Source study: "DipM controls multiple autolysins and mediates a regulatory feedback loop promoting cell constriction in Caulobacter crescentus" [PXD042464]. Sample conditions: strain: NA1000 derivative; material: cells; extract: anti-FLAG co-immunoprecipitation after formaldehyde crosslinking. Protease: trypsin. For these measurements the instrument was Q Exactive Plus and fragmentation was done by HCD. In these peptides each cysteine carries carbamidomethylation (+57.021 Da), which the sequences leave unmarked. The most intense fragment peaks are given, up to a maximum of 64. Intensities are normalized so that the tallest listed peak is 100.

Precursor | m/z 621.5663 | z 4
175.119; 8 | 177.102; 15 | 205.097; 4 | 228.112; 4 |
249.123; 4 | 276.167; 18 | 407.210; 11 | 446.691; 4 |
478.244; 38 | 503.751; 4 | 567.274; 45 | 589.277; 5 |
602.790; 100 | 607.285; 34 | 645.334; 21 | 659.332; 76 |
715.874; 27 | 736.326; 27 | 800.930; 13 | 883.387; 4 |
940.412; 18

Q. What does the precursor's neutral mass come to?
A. The m/z less the proton mass (1.00728), all multiplied by 4, is 2482.236 Da.

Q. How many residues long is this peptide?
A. 21 residues in total.

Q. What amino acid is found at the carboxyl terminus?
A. R (arginine).

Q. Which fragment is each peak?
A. y_1 175.119; GF-CO internal 177.102; GF internal 205.097; FT internal 249.123; y_2 276.167; y_3 407.210; y_4 478.244; b_9(2+) 567.274; y_5-H2O 589.277; b_10(2+) 602.790; y_5 607.285; b_11(2+) 659.332; b_12(2+) 715.874; y_6 736.326; b_14(2+) 800.930; y_8 940.412

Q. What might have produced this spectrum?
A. {"RVEFFTSHEALLLGFEEAMTR": "very high"}

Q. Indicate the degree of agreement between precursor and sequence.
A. The calculated value is m/z 621.5651, and the resulting error is +1.9 ppm.

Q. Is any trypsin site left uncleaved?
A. 1 in total, after R1.

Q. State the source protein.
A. Phospho-2-dehydro-3-deoxyheptonate aldolase (CCNA_02385, A0A0H3CBY3), residues 229 to 249.